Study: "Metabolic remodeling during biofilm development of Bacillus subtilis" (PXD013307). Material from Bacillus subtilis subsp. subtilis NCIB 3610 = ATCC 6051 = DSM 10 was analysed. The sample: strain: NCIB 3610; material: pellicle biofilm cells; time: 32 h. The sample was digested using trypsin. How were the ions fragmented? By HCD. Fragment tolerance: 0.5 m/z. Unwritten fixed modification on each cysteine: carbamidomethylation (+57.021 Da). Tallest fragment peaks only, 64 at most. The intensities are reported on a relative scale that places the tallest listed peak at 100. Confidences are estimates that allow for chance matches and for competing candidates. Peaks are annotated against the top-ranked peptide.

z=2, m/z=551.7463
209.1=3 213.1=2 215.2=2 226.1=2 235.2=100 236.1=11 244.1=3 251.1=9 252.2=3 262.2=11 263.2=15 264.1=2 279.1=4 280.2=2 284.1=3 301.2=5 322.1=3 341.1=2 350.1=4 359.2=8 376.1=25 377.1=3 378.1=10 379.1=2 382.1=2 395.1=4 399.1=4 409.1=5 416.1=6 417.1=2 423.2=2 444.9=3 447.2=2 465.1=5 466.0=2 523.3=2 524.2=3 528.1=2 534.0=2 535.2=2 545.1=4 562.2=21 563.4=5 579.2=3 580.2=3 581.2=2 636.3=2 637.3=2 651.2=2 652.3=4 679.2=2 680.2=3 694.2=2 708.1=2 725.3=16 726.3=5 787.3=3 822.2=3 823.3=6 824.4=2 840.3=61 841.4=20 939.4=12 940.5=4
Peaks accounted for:
235.2 a2
244.1 y2-18
262.2 y2
263.2 b2
350.1 a3
359.2 y3-17
376.1 y3
377.1 y3 13C
378.1 b3
379.1 b3 13C
545.1 y4-17
562.2 y4
725.3 y5
726.3 y5 13C
822.2 y6-18
840.3 y6
939.4 y7
940.5 y7 13C
Assignment: YVDYWNDK [near certain]
Elemental formula: C52H67N11O16 | Theoretical neutral mass: 1101.4767 Da | Explained intensity: 65% | Bond coverage: 6 of 7 | From protein: Poly(glycerol-phosphate) alpha-glucosyltransferase (tagE, P13484) | Protein's organism: Bacillus subtilis | Precursor neutral mass: 1101.478 Da